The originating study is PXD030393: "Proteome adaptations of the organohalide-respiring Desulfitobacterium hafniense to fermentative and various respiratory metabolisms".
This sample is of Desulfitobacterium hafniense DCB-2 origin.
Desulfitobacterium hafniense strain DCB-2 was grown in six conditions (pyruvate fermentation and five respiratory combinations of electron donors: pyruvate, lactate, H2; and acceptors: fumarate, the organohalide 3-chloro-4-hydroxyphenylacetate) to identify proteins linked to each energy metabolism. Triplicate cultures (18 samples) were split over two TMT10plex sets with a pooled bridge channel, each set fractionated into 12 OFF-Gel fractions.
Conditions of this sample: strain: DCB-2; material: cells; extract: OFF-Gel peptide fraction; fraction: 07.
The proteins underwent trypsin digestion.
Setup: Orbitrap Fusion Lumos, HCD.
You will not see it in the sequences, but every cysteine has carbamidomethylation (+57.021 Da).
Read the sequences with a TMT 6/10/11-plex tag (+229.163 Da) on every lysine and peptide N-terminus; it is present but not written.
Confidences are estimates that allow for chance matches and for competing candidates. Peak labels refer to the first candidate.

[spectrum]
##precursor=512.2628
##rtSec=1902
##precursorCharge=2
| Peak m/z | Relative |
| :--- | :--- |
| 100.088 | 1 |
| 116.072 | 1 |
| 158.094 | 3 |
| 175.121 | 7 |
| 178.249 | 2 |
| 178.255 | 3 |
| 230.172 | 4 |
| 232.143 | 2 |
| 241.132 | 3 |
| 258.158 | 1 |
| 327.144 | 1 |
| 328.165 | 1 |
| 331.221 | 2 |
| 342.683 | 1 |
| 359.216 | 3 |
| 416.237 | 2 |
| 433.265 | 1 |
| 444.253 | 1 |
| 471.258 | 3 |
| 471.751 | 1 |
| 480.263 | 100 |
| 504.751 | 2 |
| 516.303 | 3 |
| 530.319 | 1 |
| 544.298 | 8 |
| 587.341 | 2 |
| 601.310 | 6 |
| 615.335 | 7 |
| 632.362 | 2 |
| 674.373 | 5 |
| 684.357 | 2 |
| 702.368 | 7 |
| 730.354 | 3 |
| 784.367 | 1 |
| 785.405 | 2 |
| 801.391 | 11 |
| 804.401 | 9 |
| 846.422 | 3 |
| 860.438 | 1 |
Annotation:
mz,ion
175.121,y1
359.216,b1
416.237,b2
544.298,b3
615.335,b4
702.368,b5
158.094,y1-NH3
258.158,y2-CH4SO
601.310,y6-CH4SO
684.357,b5-H2O
785.405,b6-CH4SO
331.221,a1
516.303,a3
587.341,a4
674.373,a5
480.263,p-CH4SO^2
230.172,tag ion
Top candidate: EGQASM[Oxidation]R
Posterior probability: 0.99
PTMs: oxidation on M6
Chemical formula: C37[13C]4H71N12[15N]O15S
Calculated monoisotopic mass: 1022.5018 Da
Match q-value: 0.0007
From protein: Pyruvate, phosphate dikinase (Dhaf_4251, B8FUI7)
Location: 11-17
Species: Desulfitobacterium hafniense
Precursor neutral mass: 1022.511 Da
Order not fixed by the main ion series: none